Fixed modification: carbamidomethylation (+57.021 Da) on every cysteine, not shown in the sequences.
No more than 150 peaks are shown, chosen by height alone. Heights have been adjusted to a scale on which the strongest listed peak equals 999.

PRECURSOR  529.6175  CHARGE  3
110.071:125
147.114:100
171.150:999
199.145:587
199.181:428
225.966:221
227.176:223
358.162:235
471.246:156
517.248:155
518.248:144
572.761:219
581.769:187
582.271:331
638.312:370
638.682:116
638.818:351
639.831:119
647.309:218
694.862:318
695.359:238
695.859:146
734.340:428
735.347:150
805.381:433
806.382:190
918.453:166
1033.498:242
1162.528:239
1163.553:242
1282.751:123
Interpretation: VVLLEDLASHFGMR 0.99
PTMs: none; Precursor mass error: +1.3 ppm; Matched intensity: 83%; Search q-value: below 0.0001; Observed mass: 1585.831 Da
Annotated peaks: a2 = 171.15, b2 = 199.15, y7 = 805.38, LL-CO internal = 199.18, y6 = 734.34, y11(2+) = 638.31, y11(2+)+i = 638.82, y12(2+) = 694.86, y9 = 1033.50, y10 = 1162.53, y12(2+)+i = 695.36, LED internal = 358.16, LL internal = 227.18, y10-H2O(2+) = 572.76, y5 = 647.31, y7+i = 806.38, y10(2+) = 581.77, y8 = 918.45, LLED internal = 471.25, y9(2+) = 517.25, y6+i = 735.35, y12(2+)+2i = 695.86, Imm-H = 110.07

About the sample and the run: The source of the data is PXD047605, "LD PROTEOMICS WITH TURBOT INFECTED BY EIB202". Biological source: Scophthalmus maximus. The proteins were cleaved with trypsin. The spectra come from Q Exactive HF, and fragmentation was by HCD.